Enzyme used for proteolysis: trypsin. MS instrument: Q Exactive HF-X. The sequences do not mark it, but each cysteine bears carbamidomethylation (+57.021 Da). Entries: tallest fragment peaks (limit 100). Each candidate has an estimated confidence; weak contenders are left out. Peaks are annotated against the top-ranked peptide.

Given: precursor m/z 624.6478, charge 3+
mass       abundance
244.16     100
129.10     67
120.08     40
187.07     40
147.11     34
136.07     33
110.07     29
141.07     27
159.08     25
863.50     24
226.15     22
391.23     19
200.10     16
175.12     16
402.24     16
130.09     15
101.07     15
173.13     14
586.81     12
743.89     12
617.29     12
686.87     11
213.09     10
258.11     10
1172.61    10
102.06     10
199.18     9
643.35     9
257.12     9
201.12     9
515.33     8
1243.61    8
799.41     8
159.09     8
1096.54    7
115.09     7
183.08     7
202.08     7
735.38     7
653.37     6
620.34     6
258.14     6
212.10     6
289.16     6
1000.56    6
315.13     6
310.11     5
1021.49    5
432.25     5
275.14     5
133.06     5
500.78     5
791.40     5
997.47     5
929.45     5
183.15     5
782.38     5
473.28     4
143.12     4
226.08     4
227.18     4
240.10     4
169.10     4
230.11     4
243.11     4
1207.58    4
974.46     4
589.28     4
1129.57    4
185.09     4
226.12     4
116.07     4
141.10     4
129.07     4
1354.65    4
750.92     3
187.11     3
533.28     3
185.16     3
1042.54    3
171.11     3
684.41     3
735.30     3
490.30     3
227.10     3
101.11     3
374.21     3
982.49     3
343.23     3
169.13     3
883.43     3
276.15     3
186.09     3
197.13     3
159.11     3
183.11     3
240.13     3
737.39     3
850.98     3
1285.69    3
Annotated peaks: 147.11 y1+, 244.16 y2+, 391.23 y3+, 490.30 y4+, 653.37 y5+, 863.50 y7+, 432.25 y7++, 1000.56 y8+, 500.78 y8++, 1172.61 y10+, 586.81 y10++, 1285.69 y11+, 643.35 y11++, 686.87 y12++, 743.89 y13++, 187.07 b2+, 258.11 b3+, 129.10 y1-H2O+, 130.09 y1-NH3+, 226.15 y2-H2O+, 374.21 y3-NH3+, 473.28 y4-NH3+, 735.38 y13-NH3++, 799.41 y14-NH3++, 240.10 b3-H2O+, 159.08 a2+, 230.11 a3+, 143.12 int(LG-CO), 171.11 int(LG), 173.13 int(SL-CO), 183.11 int(SL-H2O), 200.10 int(AQ), 201.12 int(SL), 202.08 int(NS), 240.13 int(SLG-H2O), 243.11 int(QN), 258.14 int(SLG), 310.11 int(GDH), 315.13 int(DAQ), 620.34 int(PLYVF), 101.07 immonium Q, 101.11 immonium K, 110.07 immonium H, 120.08 immonium F, 136.07 immonium Y
Proposed peptide: ADAQNSLGDHPLYVFPK (confident, 99%)
Modified residues: none
Calculated monoisotopic mass: 1870.9214 Da
Mass error: +0.1 ppm
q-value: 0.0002
Neutral mass: 1870.922 Da
Order taken from the database: A1-D2, G8-D9, P11-L12